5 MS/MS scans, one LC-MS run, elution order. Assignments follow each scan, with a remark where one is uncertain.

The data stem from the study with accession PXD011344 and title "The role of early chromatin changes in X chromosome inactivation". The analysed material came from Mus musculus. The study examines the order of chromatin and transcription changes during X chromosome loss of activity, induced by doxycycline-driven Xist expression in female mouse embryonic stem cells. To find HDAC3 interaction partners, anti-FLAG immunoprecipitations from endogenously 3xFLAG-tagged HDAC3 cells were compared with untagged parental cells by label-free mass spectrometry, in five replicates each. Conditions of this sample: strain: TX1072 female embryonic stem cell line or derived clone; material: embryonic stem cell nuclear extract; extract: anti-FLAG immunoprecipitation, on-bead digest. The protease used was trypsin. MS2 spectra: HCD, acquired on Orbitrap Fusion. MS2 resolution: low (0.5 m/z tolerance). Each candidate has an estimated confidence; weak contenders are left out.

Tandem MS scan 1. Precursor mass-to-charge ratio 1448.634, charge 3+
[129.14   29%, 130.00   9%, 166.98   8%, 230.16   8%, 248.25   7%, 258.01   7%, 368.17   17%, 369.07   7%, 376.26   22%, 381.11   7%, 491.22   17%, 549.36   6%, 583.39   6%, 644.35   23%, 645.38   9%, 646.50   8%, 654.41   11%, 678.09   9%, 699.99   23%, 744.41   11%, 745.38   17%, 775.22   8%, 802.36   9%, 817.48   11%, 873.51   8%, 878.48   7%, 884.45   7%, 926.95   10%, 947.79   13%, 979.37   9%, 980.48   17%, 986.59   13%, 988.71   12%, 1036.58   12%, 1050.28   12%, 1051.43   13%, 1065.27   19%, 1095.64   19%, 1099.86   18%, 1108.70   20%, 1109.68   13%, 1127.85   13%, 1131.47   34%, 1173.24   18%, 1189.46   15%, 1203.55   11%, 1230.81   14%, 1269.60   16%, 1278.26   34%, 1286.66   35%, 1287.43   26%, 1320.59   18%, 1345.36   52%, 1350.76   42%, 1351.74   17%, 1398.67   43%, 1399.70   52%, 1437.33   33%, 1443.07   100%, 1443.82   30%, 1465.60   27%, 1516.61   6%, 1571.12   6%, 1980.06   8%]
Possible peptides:
1. QEKPVNGEDKGDSGVDTQNSEGNADEEDPLGPNCYYDKTK at M+1: tentative
2. QEKPVNGEDKGDSGVDTQNSEGN[Deamidated]ADEEDPLGPNCYYDKTK: doubtful
3. QEKPVNGEDKGDSGVDTQN[Deamidated]SEGNADEEDPLGPNCYYDKTK: doubtful
Ion assignments for the first candidate:
b39+++ 1399.70
y12 1398.67
b26++ 1350.76
b25++ 1286.66
y9 1131.47
y1-H2O 129.14
y12++ 699.99
y3 376.26
y19++ 1065.27
y21++ 1173.24
b9-NH3 980.48
y4 491.22
b3-H2O 368.17
a12 1269.60
b22-H2O++ or b22-NH3++ 1127.85
y18++ 1036.58
y5 654.41
y6 817.48
b9-H2O or y17++ 979.37
y2 248.25
b2 258.01

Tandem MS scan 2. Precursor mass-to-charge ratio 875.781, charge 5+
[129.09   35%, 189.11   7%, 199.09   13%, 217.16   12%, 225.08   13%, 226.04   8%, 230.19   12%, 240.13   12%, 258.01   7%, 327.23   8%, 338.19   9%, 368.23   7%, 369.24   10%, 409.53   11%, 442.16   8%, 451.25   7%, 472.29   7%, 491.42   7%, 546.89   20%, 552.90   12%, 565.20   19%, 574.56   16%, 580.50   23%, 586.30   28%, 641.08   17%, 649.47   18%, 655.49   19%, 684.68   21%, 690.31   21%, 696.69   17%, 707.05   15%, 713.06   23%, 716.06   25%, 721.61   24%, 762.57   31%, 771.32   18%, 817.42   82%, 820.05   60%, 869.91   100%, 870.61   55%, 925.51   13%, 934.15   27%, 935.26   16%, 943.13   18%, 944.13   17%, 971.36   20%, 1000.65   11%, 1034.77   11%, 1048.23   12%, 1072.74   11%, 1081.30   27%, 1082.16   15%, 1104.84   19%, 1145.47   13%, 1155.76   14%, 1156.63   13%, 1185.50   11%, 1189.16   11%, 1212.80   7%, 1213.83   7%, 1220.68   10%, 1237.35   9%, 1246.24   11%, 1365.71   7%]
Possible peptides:
1. QEKPVNGEDKGDSGVDTQNSEGNADEEDPLGPNC[Dioxidation]YYDKTK: leaning
Ion assignments:
b17-H2O++ 869.91
y6 817.42
b24+++ 820.05
y1-H2O 129.09
y12++ 716.06
b14++ 721.61
b5-NH3 565.20
b18++ 943.13
b12++ 649.47
y20++ or y9-H2O 1145.47
a2 or y2-H2O 230.19
b2-H2O 240.13
y21++ 1189.16
y22++ 1246.24
b3-NH3 369.24
y10 1220.68
b2 258.01
y3++ 189.11
b3-H2O 368.23
y4 491.42

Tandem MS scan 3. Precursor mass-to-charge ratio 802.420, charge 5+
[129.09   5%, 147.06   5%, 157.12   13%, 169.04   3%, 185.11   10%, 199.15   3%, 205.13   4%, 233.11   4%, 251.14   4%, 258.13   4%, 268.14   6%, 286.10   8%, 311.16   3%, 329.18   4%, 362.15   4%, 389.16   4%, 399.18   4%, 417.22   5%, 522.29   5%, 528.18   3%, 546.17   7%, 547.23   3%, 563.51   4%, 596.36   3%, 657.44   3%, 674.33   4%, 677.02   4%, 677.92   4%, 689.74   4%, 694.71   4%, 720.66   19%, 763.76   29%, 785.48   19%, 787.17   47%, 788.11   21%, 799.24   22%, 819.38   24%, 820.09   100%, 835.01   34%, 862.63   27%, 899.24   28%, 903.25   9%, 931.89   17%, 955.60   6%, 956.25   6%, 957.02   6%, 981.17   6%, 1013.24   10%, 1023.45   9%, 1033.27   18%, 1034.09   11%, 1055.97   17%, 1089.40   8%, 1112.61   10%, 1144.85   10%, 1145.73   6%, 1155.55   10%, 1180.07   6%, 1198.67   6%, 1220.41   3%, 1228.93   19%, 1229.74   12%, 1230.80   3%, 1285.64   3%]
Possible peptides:
1. SPTMEQAVQTASAHLPAPAPVGRRS[Phospho]PVPARPLPPTSQK: leaning
Ion assignments:
y22+++ or y23-H3PO4+++ 787.17
y21+++ 763.76
b14++ 720.66
y23++ 1228.93
y30+++ or y31-H3PO4+++ 1055.97
a2 157.12
y21++ 1144.85
y29+++ 1013.24
b2 185.11
y32+++ 1112.61
y25+++ 903.25
y9 1023.45
b3 286.10
b5 546.17
b3-H2O 268.14
b4 417.22
y1 147.06
b4-H2O 399.18
b6 674.33
y3 362.15
a4 389.16
y6++ 329.18
b5 13C 547.23
y6 657.44
b5-H2O 528.18
y11++ 596.36

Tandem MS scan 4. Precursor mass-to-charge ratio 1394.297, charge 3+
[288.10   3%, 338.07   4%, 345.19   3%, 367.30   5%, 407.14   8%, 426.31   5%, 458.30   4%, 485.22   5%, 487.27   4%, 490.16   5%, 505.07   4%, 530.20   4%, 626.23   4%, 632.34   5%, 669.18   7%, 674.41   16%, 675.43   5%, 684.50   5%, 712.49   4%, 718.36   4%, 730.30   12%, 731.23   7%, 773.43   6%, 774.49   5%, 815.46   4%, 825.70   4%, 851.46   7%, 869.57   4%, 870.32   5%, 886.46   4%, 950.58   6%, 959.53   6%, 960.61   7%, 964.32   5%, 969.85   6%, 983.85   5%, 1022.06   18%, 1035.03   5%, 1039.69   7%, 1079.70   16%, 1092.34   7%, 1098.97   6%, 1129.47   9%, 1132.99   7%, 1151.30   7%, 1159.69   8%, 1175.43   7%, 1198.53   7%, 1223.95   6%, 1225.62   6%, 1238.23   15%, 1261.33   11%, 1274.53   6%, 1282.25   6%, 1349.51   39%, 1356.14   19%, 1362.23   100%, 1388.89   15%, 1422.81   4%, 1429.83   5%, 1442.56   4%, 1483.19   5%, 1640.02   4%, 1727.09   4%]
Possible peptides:
1. LSHS[Phospho]PQPPNLGDPVEHLSETSGDSLEAMSEGEVPSPFAR: leaning
2. LS[Phospho]HSPQPPNLGDPVEHLSETSGDSLEAMSEGEVPSPFAR: doubtful
The doubt is over which residue is modified.
Ion assignments for the first candidate:
y6 674.41
b23++ 1238.23
b6 730.30
b4-H3PO4 407.14
y22-H2O++ 1132.99
b6 13C 731.23
y11 1175.43
y9 959.53
y7 773.43
b12-H3PO4 1225.62
b6-H3PO4 632.34
y4 490.16
y6 13C 675.43
b4 505.07
b4-H2O 487.27

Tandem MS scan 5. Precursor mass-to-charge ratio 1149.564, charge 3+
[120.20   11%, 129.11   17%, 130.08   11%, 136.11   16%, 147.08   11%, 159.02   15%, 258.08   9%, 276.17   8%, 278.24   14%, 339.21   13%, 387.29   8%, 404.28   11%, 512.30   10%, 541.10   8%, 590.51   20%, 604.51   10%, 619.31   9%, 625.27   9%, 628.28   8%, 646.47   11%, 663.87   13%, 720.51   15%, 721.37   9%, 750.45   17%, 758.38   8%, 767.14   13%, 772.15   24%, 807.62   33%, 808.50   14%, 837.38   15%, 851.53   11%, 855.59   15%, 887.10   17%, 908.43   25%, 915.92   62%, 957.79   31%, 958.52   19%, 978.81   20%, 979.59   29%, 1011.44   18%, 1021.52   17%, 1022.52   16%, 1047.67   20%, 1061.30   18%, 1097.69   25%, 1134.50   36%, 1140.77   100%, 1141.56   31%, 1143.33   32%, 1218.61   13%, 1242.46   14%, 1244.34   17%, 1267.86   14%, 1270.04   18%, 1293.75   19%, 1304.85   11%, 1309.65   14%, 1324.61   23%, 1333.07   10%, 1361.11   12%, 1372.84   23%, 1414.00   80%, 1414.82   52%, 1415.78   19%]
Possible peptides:
1. ATVLRGHESEVFICAWN[Deamidated]PVSDLLASGSGDSTAR: tentative
2. ATVLRGHESEVFICAWNPVSDLLASGSGDSTAR at M+1: tentative
The extra dalton could be deamidation or an isotope peak.
Ion assignments for the first candidate:
y12 or y22++ 1134.50
b15++ 807.62
b17++ 957.79
y10 908.43
b11++ 590.51
y21++ 1061.30
b23++ 1270.04
y11 1021.52
y8 750.45
y9 837.38
b13++ 720.51
imm. W 159.02
b12-NH3 1309.65
b12++ 663.87
y16++ 767.14
imm. F 120.20
y13++ 625.27
b10++ or b5 541.10